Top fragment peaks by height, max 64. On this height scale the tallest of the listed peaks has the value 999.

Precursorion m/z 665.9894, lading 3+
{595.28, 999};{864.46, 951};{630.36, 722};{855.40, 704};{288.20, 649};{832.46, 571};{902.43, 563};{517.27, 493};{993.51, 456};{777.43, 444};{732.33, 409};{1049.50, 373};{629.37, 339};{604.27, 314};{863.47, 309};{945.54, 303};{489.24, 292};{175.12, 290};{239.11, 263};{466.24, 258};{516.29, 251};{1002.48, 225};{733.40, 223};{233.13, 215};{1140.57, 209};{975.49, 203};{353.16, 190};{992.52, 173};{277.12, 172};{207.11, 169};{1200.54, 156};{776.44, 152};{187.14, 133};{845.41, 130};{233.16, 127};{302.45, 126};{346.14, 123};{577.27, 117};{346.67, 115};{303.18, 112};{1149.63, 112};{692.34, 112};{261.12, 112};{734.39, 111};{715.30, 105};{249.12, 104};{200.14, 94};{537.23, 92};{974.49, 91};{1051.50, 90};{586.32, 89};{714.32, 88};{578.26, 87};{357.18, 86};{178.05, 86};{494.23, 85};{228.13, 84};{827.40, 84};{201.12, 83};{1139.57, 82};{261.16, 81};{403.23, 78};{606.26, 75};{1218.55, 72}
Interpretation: THNLEPYFESFINN(+0.98)LR with an M+1 precursor
ID confidence: 0.90
Molecular formula: C91H131N23O28
Theoretical neutral mass: 1993.9534 Da
Matched intensity: 60%
From protein: Keratin, type II cytoskeletal 1 (KRT1, P04264)
Position in protein: 224-239
Species: Homo sapiens
Precursor neutral mass: 1994.946 Da (M+1 peak)
Residues the ladder does not order: T1-H2
Interpreted peaks:
y1 +R 175.12
y2 +L 288.20
y3 +N(+0.98) 403.23
y4 +N 517.27
y5 +I 630.36
y6 +F 777.43
y7 +S 864.46
y8 +E 993.51
y9 +F 1140.57
b2 +TH 239.11
b3 +N 353.16
b4 +L 466.24
b5 +E 595.28
b6 +P 692.34
b6 2+ 346.67
b7 +Y 855.40
b8 +F 1002.48
b10 +ES 1218.55
y8-H2O 975.49
b5-H2O 577.27
b5-NH3 578.26
b10-H2O 1200.54
a7 827.40
int NL-CO 200.14
int NL 228.13
int PY-CO 233.13
int FI-CO 233.16
int FE-CO 249.12
int PY 261.12
int FI 261.16
int FE 277.12
int NLE 357.18
int HNLE 494.23
int EPYF 537.23

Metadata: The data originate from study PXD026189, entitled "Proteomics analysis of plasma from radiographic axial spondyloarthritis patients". The sample was taken from Homo sapiens. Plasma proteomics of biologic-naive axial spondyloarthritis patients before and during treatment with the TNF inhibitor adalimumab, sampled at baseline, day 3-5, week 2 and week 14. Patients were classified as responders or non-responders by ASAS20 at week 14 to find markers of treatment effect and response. Conditions of this sample: material: depleted plasma; time: baseline; treatment: none (pre-treatment); clinical group: axial spondyloarthritis, non-responder. Proteins were subjected to digestion with trypsin. The mass spectrometer used for acquisition was Q Exactive HF.